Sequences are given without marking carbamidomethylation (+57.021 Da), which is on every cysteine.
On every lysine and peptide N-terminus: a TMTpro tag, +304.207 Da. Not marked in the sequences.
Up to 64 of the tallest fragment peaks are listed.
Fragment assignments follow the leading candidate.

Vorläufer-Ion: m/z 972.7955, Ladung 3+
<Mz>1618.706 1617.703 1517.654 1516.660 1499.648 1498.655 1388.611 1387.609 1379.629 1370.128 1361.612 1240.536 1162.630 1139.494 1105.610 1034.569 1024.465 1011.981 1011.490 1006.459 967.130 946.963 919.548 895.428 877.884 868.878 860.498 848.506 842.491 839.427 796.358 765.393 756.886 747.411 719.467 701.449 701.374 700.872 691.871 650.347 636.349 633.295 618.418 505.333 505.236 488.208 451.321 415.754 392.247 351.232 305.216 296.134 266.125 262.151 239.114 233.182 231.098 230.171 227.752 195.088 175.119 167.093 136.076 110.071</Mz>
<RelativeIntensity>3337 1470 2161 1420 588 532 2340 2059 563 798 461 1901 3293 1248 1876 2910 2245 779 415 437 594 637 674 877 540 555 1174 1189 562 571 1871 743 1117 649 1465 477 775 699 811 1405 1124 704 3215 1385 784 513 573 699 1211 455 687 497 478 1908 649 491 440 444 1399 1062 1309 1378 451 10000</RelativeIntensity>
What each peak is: 175.119 y1; 262.151 y2; 505.236 y4; 633.295 y5; 796.358 y6; 895.428 y7; 1024.465 y8; 1139.494 y9; 1240.536 y10; 1387.609 y11; 1516.660 y12; 1617.703 y13; 877.884 y14(2+); 392.247 b1; 505.333 b2; 618.418 b3; 719.467 b4; 848.506 b5; 919.548 b6; 1034.569 b7; 1105.610 b8; 1162.630 b9; 650.347 b10(2+); 700.872 b11(2+); 765.393 b12(2+); 946.963 b15(2+); 1011.490 b16(2+); 488.208 y4-NH3; 1006.459 y8-H2O; 1498.655 y12-H2O; 868.878 y14-H2O(2+); 701.449 b4-H2O; 691.871 b11-H2O(2+); 967.130 parent-NH3(3+); 167.093 GH-CO internal; 195.088 GH internal; 231.098 TE internal; 239.114 HT internal; 266.125 AGH internal; 296.134 GHT internal; 110.071 imm(H); 136.076 imm(Y); 305.216 intact tag; 701.374 b11(2+) 13C; 1388.611 y11 13C; 1499.648 y12-H2O 13C; 1517.654 y12 13C
Proposed sequence: SLLTEADAGHTEFTDEVYQNESR
Match confidence: confident, 99%
Next best: -
Modified residues: only the fixed ones; Elemental formula: C118[13C]7H191N31[15N]2O47; Theoretical neutral mass: 2915.3746 Da; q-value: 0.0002; Protein's organism: Homo sapiens; Neutral mass: 2915.365 Da; Residues the ladder does not order: N20-E21

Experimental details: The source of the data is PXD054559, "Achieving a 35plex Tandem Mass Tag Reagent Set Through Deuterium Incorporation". Sample organism: Homo sapiens. The sample: material: cells. Digestion enzyme: trypsin. Fragmentation technique: HCD.